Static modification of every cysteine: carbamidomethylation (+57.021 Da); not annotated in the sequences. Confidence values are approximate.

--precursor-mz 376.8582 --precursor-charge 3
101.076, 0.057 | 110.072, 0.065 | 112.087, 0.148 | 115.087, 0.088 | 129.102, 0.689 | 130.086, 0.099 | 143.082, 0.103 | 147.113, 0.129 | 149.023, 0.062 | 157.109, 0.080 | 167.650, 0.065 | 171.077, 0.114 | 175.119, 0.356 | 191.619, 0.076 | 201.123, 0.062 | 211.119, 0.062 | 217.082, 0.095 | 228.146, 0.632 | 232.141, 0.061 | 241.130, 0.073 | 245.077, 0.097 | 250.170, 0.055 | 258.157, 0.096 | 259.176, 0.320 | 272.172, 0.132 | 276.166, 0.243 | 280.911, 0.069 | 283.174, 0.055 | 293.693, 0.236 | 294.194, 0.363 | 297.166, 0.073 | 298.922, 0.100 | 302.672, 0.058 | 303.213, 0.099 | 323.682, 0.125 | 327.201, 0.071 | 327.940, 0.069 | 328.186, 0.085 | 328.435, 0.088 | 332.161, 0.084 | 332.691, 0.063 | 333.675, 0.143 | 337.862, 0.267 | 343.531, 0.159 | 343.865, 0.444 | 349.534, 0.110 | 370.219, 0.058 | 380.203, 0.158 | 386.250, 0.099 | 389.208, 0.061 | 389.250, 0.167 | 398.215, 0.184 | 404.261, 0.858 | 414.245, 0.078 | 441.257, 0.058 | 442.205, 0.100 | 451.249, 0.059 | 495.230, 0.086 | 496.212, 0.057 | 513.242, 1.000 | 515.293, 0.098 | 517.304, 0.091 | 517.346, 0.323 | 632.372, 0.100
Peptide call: no peptide assigned
Precursor neutral mass: 1127.553 Da

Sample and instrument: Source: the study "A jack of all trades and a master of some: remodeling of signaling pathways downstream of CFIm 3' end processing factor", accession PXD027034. Sample organism: Homo sapiens. MS/MS acquired on Q Exactive HF.